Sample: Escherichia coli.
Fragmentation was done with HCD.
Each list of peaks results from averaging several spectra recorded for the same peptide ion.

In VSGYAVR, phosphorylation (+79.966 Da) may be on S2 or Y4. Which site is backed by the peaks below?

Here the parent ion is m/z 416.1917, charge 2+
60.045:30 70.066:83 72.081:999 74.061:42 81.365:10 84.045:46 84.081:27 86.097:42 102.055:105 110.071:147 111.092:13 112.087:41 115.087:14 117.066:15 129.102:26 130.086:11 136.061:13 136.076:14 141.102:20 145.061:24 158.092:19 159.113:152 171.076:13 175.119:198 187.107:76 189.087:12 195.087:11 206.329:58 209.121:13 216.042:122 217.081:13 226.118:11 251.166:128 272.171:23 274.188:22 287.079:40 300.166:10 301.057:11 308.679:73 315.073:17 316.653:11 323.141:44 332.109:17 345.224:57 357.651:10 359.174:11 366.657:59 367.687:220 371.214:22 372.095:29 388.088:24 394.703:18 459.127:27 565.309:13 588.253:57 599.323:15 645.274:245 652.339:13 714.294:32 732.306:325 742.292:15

b2+ at 187.107, y4+ at 588.253 and y5+ at 645.274 can be explained by Y4 but not by S2. The modification is assigned to Y4: VSGY(+79.97)AVR.

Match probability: 0.99
Peak identities:
175.119,y1+
274.188,y2+
345.224,y3+
588.253,y4+
645.274,y5+
323.141,y5++
732.306,y6+
366.657,y6++
187.107,b2+
158.092,y1-NH3+
714.294,y6-H2O+
357.651,y6-H2O++
226.118,b3-H2O+
159.113,a2+
117.066,int SG-CO
145.061,int SG
287.079,int Y(+79.97)A-CO
301.057,int GY(+79.97)
315.073,int Y(+79.97)A
372.095,int GY(+79.97)A
388.088,int SGY(+79.97)
459.127,int SGY(+79.97)A
60.045,imm. S
72.081,imm. V
112.087,imm. R-NH3
136.076,imm. Y
216.042,imm. Y(ph)